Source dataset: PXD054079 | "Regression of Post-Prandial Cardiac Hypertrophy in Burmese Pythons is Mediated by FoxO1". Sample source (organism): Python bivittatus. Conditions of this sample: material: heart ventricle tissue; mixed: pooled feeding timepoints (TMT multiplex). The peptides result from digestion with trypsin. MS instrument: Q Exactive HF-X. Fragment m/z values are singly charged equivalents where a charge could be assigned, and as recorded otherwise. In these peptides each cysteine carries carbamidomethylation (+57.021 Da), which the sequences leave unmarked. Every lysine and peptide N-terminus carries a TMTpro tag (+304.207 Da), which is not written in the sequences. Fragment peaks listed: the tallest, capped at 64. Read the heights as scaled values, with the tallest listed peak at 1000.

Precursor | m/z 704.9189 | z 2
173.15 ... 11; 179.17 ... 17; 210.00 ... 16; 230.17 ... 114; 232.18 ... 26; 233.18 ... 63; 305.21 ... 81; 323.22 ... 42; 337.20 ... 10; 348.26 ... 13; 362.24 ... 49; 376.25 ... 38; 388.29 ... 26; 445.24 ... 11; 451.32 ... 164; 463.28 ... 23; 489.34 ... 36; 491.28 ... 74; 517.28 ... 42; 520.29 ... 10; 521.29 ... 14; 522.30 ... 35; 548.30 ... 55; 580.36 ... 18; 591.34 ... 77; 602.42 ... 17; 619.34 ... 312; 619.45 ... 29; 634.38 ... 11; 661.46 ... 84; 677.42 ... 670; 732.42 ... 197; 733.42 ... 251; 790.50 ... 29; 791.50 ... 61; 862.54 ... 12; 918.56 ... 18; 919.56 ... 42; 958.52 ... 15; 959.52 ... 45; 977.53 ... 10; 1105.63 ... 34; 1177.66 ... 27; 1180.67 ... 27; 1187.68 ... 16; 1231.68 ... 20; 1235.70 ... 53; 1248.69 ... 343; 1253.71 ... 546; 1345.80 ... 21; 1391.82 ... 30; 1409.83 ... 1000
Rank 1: GEGALPEK
How sure: 99%
Modified residues: only the fixed ones; Theoretical neutral mass: 1407.8219 Da; Taxon: Python bivittatus; Residues whose order the peaks leave open: none
Matched peaks: 451.32: y1; 580.36: y2; 677.42: y3; 790.50: y4; 918.56: y6; 362.24: b1; 491.28: b2; 548.30: b3; 619.34: b4; 732.42: b5; 958.52: b7; 463.28: a2; 591.34: a4; 305.21: intact tag